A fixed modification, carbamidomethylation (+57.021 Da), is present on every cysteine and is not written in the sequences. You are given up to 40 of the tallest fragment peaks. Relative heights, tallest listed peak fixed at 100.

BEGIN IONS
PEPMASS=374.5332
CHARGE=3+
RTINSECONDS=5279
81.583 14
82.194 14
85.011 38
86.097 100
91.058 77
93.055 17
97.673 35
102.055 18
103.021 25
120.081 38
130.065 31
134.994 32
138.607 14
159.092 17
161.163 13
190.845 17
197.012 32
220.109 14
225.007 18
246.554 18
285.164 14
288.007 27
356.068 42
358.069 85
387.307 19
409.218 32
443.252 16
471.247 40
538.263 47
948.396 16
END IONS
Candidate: RQWLESFR (secure, 98%)
Elemental formula: C51H76N16O13
Theoretical neutral mass: 1120.5778 Da
Cleavages seen: 4 of 7
Neutral mass: 1120.578 Da
Order not fixed by the main ion series: R1-Q2, S6-R8
Ion assignments:
* 409.218 = y3
* 538.263 = y4
* 285.164 = b2
* 471.247 = b3
* 443.252 = a3
* 86.097 = immonium L/I
* 102.055 = immonium E
* 120.081 = immonium F
* 159.092 = immonium W

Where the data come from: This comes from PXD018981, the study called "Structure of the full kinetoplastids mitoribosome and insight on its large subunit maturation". Organisms in this study: Leishmania tarentolae and Trypanosoma cruzi cruzi. The proteins had been digested by trypsin. MS/MS acquired on Q Exactive.